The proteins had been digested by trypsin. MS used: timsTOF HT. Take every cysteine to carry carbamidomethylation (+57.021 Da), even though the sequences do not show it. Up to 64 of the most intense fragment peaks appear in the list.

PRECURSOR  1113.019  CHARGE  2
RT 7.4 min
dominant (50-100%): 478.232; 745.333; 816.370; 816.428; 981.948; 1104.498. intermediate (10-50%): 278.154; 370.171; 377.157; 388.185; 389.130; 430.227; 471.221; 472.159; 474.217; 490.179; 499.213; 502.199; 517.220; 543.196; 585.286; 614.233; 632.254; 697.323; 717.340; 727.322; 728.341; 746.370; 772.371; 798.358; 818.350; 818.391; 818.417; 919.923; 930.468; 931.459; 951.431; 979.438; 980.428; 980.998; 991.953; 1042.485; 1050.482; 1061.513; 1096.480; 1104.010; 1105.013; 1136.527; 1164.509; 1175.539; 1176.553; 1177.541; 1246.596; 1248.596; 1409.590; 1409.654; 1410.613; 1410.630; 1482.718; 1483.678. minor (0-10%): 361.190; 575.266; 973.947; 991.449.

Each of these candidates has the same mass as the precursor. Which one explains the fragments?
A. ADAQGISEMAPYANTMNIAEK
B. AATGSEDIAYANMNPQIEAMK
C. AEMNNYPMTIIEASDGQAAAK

Final answer: B, AATGSEDIAYANMNPQIEAMK. Matched b and y ions: 0 for A, 18 for B and 2 for C.

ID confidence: 99%
Fragment annotation:
278.154,y2
370.171,b5-H2O
388.185,b5
389.130,internal GSED
478.232,y4
499.213,b6-H2O
517.220,b6
614.233,b7-H2O
632.254,b7
717.340,a8
727.322,b8-H2O
745.333,b8
798.358,b9-H2O
816.370,b9
816.428,y7
930.468,y8
979.438,b10
991.449,y18++
991.953,y18++ iso1
1050.482,b11
1061.513,y9
1104.010,precursor-H2O++
1104.498,precursor-NH3++
1136.527,a12
1164.509,b12
1175.539,y10
1246.596,y11
1409.590,b14
1409.654,y12